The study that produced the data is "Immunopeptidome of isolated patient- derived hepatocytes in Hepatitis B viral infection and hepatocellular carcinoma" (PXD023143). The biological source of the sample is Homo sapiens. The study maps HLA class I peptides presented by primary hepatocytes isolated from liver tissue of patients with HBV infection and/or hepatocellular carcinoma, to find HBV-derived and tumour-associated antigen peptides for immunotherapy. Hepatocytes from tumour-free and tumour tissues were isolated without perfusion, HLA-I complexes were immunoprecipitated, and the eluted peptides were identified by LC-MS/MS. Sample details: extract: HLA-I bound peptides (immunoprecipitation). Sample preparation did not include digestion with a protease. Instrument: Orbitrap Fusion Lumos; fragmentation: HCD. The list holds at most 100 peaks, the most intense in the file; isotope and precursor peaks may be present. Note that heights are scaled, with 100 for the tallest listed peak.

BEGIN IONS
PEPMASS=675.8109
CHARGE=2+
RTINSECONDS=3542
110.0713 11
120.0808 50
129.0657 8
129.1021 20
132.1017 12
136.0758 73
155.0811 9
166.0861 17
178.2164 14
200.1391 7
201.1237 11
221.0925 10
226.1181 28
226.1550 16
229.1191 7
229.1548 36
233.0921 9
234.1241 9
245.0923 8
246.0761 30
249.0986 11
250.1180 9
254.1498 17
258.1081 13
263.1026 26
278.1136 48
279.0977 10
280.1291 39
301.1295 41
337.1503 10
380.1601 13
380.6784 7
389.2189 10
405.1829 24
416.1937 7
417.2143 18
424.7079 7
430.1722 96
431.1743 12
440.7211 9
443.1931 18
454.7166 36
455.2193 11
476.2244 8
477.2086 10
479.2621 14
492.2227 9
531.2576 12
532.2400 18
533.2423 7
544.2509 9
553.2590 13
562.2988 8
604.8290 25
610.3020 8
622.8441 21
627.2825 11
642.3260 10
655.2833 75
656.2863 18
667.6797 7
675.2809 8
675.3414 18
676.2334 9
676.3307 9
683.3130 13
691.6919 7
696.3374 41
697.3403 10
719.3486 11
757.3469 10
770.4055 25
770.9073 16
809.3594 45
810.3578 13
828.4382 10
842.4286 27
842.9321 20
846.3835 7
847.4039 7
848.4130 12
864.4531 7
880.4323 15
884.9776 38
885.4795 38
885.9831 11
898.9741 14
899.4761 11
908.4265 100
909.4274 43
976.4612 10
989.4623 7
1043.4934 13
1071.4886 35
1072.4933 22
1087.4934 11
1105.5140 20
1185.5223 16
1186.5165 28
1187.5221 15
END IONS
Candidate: YHEPQPGVYNF - confident, 99%
Calculated mass: 1349.6041 Da | Share of listed intensity explained: 56% | Backbone bonds with an ion: 7 of 10 | Precursor neutral mass: 1349.607 Da | Order not fixed by the main ion series: Y1-H2, P4-Q5, P6-G7
Ions assigned:
mz,ion
166.0861,y1
280.1291,y2
443.1931,y3
696.3374,y6
301.1295,b2
430.1722,b3
655.2833,b5
809.3594,b7
405.1829,b7^2
908.4265,b8
454.7166,b8^2
1071.4886,b9
1185.5223,b10
263.1026,y2-NH3
880.4323,a8
1043.4934,a9
155.0811,internal PG
226.1181,internal PQ
250.1180,internal YN-CO
254.1498,internal PGV
278.1136,internal YN
417.2143,internal PGVY
479.2621,internal PQPGV
492.2227,internal HEPQ
531.2576,internal PGVYN
642.3260,internal PQPGVY
110.0713,H immonium
120.0808,F immonium
136.0758,Y immonium
431.1743,b3 13C
455.2193,b8^2 13C
656.2863,b5 13C
697.3403,y6 13C
810.3578,b7 13C
909.4274,b8 13C
1072.4933,b9 13C